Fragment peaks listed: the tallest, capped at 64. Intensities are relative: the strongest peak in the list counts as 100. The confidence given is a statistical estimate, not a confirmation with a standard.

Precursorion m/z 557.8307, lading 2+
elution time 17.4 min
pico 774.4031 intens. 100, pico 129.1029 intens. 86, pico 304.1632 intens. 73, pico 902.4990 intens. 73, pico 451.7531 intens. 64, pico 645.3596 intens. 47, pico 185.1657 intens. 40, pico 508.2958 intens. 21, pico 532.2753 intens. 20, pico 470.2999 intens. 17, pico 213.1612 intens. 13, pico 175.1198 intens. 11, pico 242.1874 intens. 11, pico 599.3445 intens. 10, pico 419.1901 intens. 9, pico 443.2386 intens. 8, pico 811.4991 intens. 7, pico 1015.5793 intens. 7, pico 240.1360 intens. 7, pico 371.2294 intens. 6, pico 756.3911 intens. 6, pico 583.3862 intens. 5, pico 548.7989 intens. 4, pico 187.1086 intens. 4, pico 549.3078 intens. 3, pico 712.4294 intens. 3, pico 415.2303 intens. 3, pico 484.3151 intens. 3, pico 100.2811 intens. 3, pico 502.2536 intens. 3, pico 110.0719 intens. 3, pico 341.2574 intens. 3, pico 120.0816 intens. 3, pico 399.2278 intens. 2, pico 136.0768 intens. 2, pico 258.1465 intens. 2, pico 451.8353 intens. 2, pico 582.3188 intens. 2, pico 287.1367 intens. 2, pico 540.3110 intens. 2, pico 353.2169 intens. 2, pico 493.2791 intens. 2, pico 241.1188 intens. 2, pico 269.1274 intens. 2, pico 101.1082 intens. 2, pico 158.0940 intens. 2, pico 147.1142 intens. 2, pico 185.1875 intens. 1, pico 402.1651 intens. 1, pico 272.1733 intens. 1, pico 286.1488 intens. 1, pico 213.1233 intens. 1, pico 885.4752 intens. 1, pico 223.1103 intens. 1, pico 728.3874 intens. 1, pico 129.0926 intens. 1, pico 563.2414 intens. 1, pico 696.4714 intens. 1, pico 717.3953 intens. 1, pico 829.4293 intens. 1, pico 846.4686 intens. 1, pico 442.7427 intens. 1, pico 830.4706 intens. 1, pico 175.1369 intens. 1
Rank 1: VLKEVIEER
Probability: 0.65
Runners-up: VLKEIVEER - 0.35
Two adjacent residues could be the other way round.
Explained peaks, assuming the first: 774.4031 y6; 304.1632 y2; 902.4990 y7; 451.7531 y7^2+; 645.3596 y5; 185.1657 a2; 508.2958 y8^2+; 470.2999 b4; 213.1612 b2; 175.1198 y1; 242.1874 internal LK; 443.2386 y7-17^2+; 811.4991 b7; 1015.5793 y8; 240.1360 internal KE-18; 371.2294 internal LKE; 756.3911 y6-18; 341.2574 b3; 258.1465 internal KE; 287.1367 y2-17; 101.1082 Imm-K; 158.0940 y1-17; 286.1488 y2-18; 885.4752 y7-17

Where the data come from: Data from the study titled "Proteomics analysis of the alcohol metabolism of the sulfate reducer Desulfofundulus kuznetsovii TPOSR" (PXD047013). Sampled organism(s): Desulfofundulus sp. TPOSR. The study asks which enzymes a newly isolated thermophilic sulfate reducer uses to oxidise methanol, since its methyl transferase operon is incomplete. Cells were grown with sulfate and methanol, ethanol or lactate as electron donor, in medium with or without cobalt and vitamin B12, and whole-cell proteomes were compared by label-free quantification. Cell pellets sonicated in Tris-HCl, reduced (DTT), denatured (urea), alkylated (acrylamide), protein aggregation capture on magnetic beads, trypsin digestion, C8 cleanup; nanoLC C18 50 min gradient, Orbitrap Exploris 480 MS/MS, label-free quantification. Experimental condition: strain: TPOSR (DSM 110707); genome: GCF_011393055.1; material: cells; treatment: methanol (20 mM) as electron donor; time: mid-exponential phase. The peptides come from proteins digested with trypsin. Precursors were fragmented using HCD; instrument: Orbitrap Exploris 480.